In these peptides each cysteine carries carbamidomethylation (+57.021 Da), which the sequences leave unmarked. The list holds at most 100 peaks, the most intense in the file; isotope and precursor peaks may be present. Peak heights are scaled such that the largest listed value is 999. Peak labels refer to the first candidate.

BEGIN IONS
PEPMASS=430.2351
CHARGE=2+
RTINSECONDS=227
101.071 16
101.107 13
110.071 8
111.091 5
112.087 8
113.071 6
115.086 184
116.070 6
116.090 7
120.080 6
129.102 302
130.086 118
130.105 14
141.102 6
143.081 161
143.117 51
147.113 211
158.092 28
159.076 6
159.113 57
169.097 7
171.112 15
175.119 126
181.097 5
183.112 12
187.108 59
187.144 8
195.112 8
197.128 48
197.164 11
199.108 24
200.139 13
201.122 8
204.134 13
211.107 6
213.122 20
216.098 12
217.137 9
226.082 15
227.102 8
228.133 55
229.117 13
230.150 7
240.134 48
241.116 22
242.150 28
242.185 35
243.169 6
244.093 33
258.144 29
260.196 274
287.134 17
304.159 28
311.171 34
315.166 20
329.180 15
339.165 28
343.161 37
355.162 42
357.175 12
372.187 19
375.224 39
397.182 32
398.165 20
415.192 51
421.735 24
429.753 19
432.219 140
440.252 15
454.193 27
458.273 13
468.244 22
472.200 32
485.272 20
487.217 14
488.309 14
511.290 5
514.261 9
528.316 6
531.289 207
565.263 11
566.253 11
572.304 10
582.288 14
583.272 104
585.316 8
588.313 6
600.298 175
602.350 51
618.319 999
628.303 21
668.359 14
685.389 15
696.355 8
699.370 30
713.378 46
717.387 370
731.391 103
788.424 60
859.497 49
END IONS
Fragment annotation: 175.12 -> y1 +R | 304.16 -> y2 +E | 432.22 -> y3 +Q | 531.29 -> y4 +V | 618.32 -> y5 +S | 717.39 -> y6 +V | 788.42 -> y7 +A | 143.08 -> b2 +AA | 242.15 -> b3 +V | 329.18 -> b4 +S | 158.09 -> y1-NH3 | 287.13 -> y2-NH3 | 415.19 -> y3-NH3 | 514.26 -> y4-NH3 | 311.17 -> b4-H2O | 115.09 -> a2 | 143.12 -> int. AV-CO | 159.11 -> int. VS-CO | 169.10 -> int. VS-H2O | 171.11 -> int. AV | 187.11 -> int. VS | 200.14 -> int. VQ-CO | 228.13 -> int. VQ | 240.13 -> int. AVS-H2O | 258.14 -> int. AVS | 315.17 -> int. SVQ | 339.17 -> int. VQE-H2O | 357.18 -> int. VQE | 101.07 -> Imm-Q | 112.09 -> Imm-R-NH3 | 116.09 -> a2 iso1
Assignment: AAVSVQER (confidence 99%)
Formula: C35H62N12O13
Precursor error: -0.3 ppm
Explained intensity: 55%
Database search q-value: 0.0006
Residues the ladder does not order: none

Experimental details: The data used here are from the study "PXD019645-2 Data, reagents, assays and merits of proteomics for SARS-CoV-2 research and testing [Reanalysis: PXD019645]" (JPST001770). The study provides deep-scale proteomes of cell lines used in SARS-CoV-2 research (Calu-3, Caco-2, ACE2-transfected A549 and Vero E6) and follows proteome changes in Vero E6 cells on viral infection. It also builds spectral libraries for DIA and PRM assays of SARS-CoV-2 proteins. Peptides were generated by digestion with trypsin. For these measurements the instrument was Orbitrap Fusion Lumos.